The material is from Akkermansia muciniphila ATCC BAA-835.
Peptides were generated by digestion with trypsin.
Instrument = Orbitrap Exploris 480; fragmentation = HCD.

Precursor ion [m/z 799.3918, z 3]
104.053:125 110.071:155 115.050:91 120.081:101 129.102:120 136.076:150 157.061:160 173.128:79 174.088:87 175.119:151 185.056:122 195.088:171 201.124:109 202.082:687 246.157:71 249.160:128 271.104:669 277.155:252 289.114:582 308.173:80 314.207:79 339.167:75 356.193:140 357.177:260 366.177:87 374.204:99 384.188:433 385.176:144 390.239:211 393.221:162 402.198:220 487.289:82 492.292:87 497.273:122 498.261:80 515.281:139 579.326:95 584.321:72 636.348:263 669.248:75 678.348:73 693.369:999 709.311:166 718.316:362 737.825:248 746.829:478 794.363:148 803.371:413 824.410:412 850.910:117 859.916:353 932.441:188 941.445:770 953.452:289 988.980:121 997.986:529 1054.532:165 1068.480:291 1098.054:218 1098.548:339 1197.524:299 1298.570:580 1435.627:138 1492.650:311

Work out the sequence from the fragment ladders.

With a charge of 3+, the precursor at m/z 799.3918 amounts to 2395.154 Da as a neutral molecule.

Start at 19.018 (water plus a proton) and follow the y series from the C-terminus:
y1 175.119: +156.101 = R
y2 246.157: +71.038 = A
y3 393.221: +147.064 = F
y4 492.292: +99.071 = V
y5 579.326: +87.034 = S
y6 636.348: +57.022 = G
y7 693.369: +57.021 = G
y8 824.410: +131.041 = M
y9 953.452: +129.042 = E
y10 1068.480: +115.028 = D
y11 1197.524: +129.044 = E
y12 1298.570: +101.046 = T
y13 1435.627: +137.057 = H
y14 1492.650: +57.023 = G
Last y -> MH+ (whole peptide): 903.51 = an open gap

In the b series, reading runs from the N-terminus and begins at a proton (1.007):
b2 202.082: +201.075 = possibly N + S
b3 289.114: +87.032 = S
b4 402.198: +113.084 = L/I
b5 515.281: +113.083 = L/I
b6 678.348: +163.067 = Y

b 678.348 plus y 1492.650 differs from the neutral mass plus two protons by 226.17 = perhaps L/I + L/I

Result: [gap 201.075]SLLY[gap 226.17]GHTEDEMGGSVFAR, incomplete where a mass is shown. I and L are not distinguished.

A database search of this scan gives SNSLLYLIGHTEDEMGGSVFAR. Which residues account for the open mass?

- SN: calculated 201.075, observed 201.075
- LI: calculated 226.168, observed 226.17
Total: 2395.148 Da calculated, 2395.154 Da from the precursor.

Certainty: 99%
Interpreted peaks:
m/z 104.053: Imm-M
m/z 110.071: Imm-H
m/z 115.050: int. GG
m/z 120.081: Imm-F
m/z 136.076: Imm-Y
m/z 173.128: int. SL-CO
m/z 174.088: a2
m/z 175.119: y1
m/z 185.056: b2-NH3
m/z 195.088: int. GH
m/z 201.124: int. SL
m/z 202.082: b2
m/z 246.157: y2
m/z 249.160: int. LY-CO
m/z 271.104: b3-H2O
m/z 277.155: int. LY
m/z 289.114: b3
m/z 308.173: int. IGH
m/z 314.207: int. SLL
m/z 374.204: a4
m/z 384.188: b4-H2O
m/z 385.176: b4-NH3
m/z 390.239: int. LLY
m/z 393.221: y3
m/z 402.198: b4
m/z 487.289: a5
m/z 492.292: y4
m/z 497.273: b5-H2O
m/z 498.261: b5-NH3
m/z 515.281: b5
m/z 579.326: y5
m/z 636.348: y6
m/z 678.348: b6
m/z 693.369: y7
m/z 709.311: y13-H2O++
m/z 718.316: y13++
m/z 737.825: y14-H2O++
m/z 746.829: y14++
m/z 794.363: y15-H2O++
m/z 803.371: y15++
m/z 824.410: y8
m/z 850.910: y16-H2O++
m/z 859.916: y16++
m/z 932.441: y17-H2O++
m/z 941.445: y17++
m/z 953.452: y9
m/z 988.980: y18-H2O++
m/z 997.986: y18++
m/z 1054.532: y19++
m/z 1068.480: y10
m/z 1098.054: y20++
m/z 1098.548: y20++ isotope
m/z 1197.524: y11
m/z 1298.570: y12
m/z 1435.627: y13
m/z 1492.650: y14